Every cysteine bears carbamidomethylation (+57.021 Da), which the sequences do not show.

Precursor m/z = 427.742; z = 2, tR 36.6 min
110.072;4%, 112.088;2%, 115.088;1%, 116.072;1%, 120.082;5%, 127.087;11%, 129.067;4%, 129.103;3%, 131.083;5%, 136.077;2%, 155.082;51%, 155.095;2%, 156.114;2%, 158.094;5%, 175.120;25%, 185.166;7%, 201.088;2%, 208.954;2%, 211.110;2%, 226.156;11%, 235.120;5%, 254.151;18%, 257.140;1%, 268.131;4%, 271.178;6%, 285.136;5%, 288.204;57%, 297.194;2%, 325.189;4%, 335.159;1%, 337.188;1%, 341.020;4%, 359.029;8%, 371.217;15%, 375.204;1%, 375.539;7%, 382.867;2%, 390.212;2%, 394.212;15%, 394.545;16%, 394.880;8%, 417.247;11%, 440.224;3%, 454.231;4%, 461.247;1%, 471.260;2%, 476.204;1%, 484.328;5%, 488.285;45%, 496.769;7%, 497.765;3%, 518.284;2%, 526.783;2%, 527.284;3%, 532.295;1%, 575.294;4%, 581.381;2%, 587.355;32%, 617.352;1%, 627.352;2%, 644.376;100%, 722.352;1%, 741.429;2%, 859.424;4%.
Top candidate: [Acetyl]-APGVAELR
Conf.: 99%
Runners-up: none found
Mods: acetylation on the N-terminus
Formula: C37H63N11O12
Bonds covered: 7 of 7
Organism: Homo sapiens
Observed mass: 853.469 Da
Identified fragments:
110.072;4% "none", 112.088;2% "imm(R-NH3)", 115.088;1% "none", 116.072;1% "none", 120.082;5% "none", 127.087;11% "internal-PG-CO", 129.067;4% "none", 129.103;3% "none", 131.083;5% "none", 136.077;2% "none", 155.082;51% "internal-PG", 155.095;2% "none", 156.114;2% "none", 158.094;5% "y1-NH3", 175.120;25% "y1", 185.166;7% "none", 201.088;2% "internal-AE", 208.954;2% "none", 211.110;2% "b2", 226.156;11% "none", 235.120;5% "none", 254.151;18% "internal-PGV", 257.140;1% "none", 268.131;4% "b3", 271.178;6% "y2-NH3", 285.136;5% "none", 288.204;57% "y2", 297.194;2% "none", 325.189;4% "internal-PGVA", 335.159;1% "none", 337.188;1% "none", 341.020;4% "none", 359.029;8% "none", 371.217;15% "y7 2+", 375.204;1% "none", 375.539;7% "none", 382.867;2% "none", 390.212;2% "none", 394.212;15% "none", 394.545;16% "none", 394.880;8% "none", 417.247;11% "y3", 440.224;3% "none", 454.231;4% "internal-PGVAE", 461.247;1% "none", 471.260;2% "y4-NH3", 476.204;1% "none", 484.328;5% "none", 488.285;45% "y4", 496.769;7% "none", 497.765;3% "none", 518.284;2% "none", 526.783;2% "none", 527.284;3% "none", 532.295;1% "none", 575.294;4% "none", 581.381;2% "none", 587.355;32% "y5", 617.352;1% "none", 627.352;2% "y6-NH3", 644.376;100% "y6", 722.352;1% "none", 741.429;2% "y7", 859.424;4% "none".

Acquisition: Species of origin: Homo sapiens. Protein digestion was performed with trypsin. Method used for fragmentation: HCD.